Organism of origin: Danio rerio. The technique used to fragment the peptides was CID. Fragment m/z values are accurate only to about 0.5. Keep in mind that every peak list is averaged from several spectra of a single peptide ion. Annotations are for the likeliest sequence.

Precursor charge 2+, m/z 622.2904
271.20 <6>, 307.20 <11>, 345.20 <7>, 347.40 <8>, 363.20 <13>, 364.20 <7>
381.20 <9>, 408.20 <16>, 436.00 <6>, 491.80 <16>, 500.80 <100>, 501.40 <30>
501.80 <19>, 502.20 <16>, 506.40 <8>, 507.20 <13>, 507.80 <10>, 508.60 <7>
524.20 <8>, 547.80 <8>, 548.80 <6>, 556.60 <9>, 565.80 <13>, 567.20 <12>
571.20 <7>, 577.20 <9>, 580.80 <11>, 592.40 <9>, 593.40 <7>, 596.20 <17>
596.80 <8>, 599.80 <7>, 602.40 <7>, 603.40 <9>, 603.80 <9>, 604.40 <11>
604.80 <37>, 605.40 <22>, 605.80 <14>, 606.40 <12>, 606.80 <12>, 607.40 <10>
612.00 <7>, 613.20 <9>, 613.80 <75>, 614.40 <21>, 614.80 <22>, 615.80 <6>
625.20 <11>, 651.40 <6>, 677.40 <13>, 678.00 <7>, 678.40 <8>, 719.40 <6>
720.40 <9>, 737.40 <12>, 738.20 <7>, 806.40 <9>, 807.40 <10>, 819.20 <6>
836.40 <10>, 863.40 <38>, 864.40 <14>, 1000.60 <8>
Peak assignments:
307.20 y2
408.20 y3
507.20 y4
677.40 y6
806.40 y7
863.40 y8
1000.60 y9
500.80 y9(2+)
381.20 b3
567.20 b5
737.40 b7
836.40 b8
363.20 b3-18
719.40 b7-18
720.40 b7-17
613.20 precursor-18(2+)
864.40 y8 M+1
Sequence: NEHGEAVVTC[Carbamidomethyl]K, 0.99
PTMs: carbamidomethylation on C10
Calculated monoisotopic mass: 1242.5663 Da
Share of listed intensity explained: 34%
Cleavages seen: 7 of 10
Order not shown by the fragments: N1-E2, A6-V7, C10-K11